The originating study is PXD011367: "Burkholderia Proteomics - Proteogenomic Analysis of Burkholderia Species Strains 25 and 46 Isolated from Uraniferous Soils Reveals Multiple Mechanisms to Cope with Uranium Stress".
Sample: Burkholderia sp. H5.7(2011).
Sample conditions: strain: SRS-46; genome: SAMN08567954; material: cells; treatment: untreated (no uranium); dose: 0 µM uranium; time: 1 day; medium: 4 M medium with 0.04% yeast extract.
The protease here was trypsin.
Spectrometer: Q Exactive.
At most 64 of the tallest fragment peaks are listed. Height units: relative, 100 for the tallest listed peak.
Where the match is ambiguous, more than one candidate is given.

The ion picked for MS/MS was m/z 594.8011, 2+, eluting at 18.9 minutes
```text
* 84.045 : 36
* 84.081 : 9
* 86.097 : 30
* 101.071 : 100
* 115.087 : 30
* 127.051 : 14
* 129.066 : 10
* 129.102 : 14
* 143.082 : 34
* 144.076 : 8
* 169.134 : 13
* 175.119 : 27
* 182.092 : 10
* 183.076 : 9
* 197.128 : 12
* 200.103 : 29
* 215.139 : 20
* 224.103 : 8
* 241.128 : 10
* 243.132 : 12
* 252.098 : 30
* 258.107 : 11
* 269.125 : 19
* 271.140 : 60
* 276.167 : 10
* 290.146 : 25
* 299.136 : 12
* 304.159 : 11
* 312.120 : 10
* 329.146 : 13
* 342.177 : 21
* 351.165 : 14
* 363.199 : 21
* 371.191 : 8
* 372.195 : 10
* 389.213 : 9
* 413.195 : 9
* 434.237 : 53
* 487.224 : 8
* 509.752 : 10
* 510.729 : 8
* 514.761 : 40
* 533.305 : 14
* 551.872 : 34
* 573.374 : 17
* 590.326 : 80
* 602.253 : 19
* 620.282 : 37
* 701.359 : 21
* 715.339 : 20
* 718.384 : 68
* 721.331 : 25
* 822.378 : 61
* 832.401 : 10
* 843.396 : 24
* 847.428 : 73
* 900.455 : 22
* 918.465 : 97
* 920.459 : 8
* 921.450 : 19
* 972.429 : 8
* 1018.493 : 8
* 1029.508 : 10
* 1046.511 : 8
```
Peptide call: AAQAEQGVASTR (high)
Chemical formula: C47H81N17O19 | Calculated monoisotopic mass: 1187.5895 Da | Mass error: -1.5 ppm | Intensity explained: 56% | Cleavages seen: 10 of 11 | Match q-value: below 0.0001 | Order not fixed by the main ion series: none
Fragment annotation: 101.071: Imm-Q | 918.465: y9 | 590.326: y6 | 847.428: y8 | 718.384: y7 | 271.140: b3 | 434.237: y4 | 514.761: y10-H2O 2+ | 84.045: Imm-E-H2O | 143.082: b2 | 115.087: a2 | 200.103: int AQ | 175.119: y1 | 900.455: y9-H2O | 342.177: b4 | 701.359: y7-NH3 | 363.199: y3 | 533.305: y5 | 329.146: int QAE | 258.107: int EQ | 276.167: y2